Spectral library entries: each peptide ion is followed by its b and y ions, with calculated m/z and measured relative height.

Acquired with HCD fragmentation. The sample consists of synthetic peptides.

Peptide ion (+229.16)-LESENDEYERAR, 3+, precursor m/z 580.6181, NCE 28
[175.1190,0.28] "y1" | [201.6322,0.26] "y3++" | [246.1561,0.15] "y2" | [266.1535,0.03] "y4++" | [343.2543,0.15] "b1" | [347.6852,0.37] "y5++" | [402.2572,0.06] "y3" | [412.2065,1.00] "y6++" | [469.7200,0.07] "y7++" | [472.2969,0.36] "b2"
[526.7414,0.22] "y8++" | [531.2997,0.05] "y4" | [559.3289,0.28] "b3" | [591.2627,0.04] "y9++" | [634.7787,0.21] "y10++" | [688.3715,0.39] "b4" | [694.3631,0.07] "y5" | [699.3000,0.15] "y11++" | [747.8491,0.14] "b10++" | [783.3677,0.16] "b11++"
[802.4144,0.12] "b5" | [823.4057,0.07] "y6" | [917.4413,0.61] "b6" | [938.4326,0.02] "y7" | [1046.4840,0.19] "b7" | [1052.4756,0.03] "y8" | [1181.5182,0.01] "y9" | [1209.5472,0.03] "b8" | [1338.5898,0.06] "b9"

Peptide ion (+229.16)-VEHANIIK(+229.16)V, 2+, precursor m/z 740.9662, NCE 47
[329.2386,0.64] "b1" | [333.6923,0.04] "b4++" | [390.7137,0.09] "b5++" | [458.2812,1.00] "b2" | [475.3441,0.33] "y2" | [588.4282,0.19] "y3" | [595.3401,0.51] "b3" | [666.3773,0.30] "b4" | [701.5123,0.04] "y4" | [780.4202,0.53] "b5"
[815.5552,0.05] "y5" | [886.5923,0.04] "y6" | [893.5042,0.13] "b6" | [1006.5883,0.03] "b7"

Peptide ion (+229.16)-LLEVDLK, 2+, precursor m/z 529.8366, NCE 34
[147.1128,0.30] "y1" | [260.1969,0.45] "y2" | [343.2543,0.09] "b1" | [375.2238,0.03] "y3" | [456.3383,0.06] "b2" | [474.2922,0.03] "y4" | [585.3809,0.26] "b3" | [684.4493,0.10] "b4" | [716.4189,0.05] "y6" | [799.4763,1.00] "b5"
[912.5604,0.11] "b6"

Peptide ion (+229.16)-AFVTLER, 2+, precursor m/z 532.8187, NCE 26
[175.1190,1.00] "y1" | [301.2073,0.18] "b1" | [304.1616,0.02] "y2" | [448.2757,0.11] "b2" | [518.2933,0.07] "y4" | [547.3442,0.24] "b3" | [617.3617,0.07] "y5" | [648.3918,0.34] "b4" | [761.4759,0.37] "b5" | [764.4301,0.28] "y6"
[890.5185,0.90] "b6"

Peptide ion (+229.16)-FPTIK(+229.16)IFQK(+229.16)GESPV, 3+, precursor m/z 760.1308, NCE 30
[377.2386,0.67] "b1" | [951.5768,1.00] "y13++"

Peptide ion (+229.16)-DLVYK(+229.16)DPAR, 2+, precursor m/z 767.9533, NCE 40
[175.1190,0.34] "y1" | [246.1561,0.01] "y2" | [343.2088,1.00] "y3" | [345.1971,0.20] "b1" | [458.2812,0.13] "b2" | [539.3391,0.02] "b5++" | [557.3496,0.14] "b3" | [595.8584,0.04] "y8++" | [596.8525,0.14] "b6++" | [680.8975,0.01] "b8++"
[720.4130,0.05] "b4" | [815.4937,0.01] "y5" | [978.5570,0.03] "y6" | [1077.6709,0.05] "b5" | [1190.7095,0.06] "y8" | [1192.6978,0.22] "b6"

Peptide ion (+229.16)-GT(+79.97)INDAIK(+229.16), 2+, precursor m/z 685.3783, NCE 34
[287.1917,0.26] "b1" | [376.2757,0.83] "y1" | [468.2057,0.30] "b2" | [489.3598,0.21] "y2" | [560.3969,1.00] "y3" | [581.2897,0.05] "b3" | [675.4238,0.14] "y4" | [695.3327,0.07] "b4" | [789.4668,0.34] "y5" | [810.3596,0.23] "b5"
[881.3967,0.06] "b6" | [902.5508,0.55] "y6" | [994.4808,0.08] "b7"

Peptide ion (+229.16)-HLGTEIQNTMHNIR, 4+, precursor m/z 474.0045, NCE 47
[175.1190,0.50] "y1" | [184.1182,0.08] "b1++" | [240.6602,0.05] "b2++" | [269.1710,0.11] "b3++" | [270.1561,0.07] "y4++" | [288.2030,0.46] "y2" | [319.6948,0.03] "b4++" | [367.2291,1.00] "b1" | [384.2161,0.07] "b5++" | [402.2459,0.24] "y3"
[480.3132,0.15] "b2" | [537.3347,0.14] "b3" | [539.3049,0.30] "y4" | [638.3823,0.06] "b4" | [670.3453,0.10] "y5" | [767.4249,0.13] "b5" | [771.3930,0.06] "y6" | [885.4360,0.07] "y7" | [1013.4945,0.02] "y8"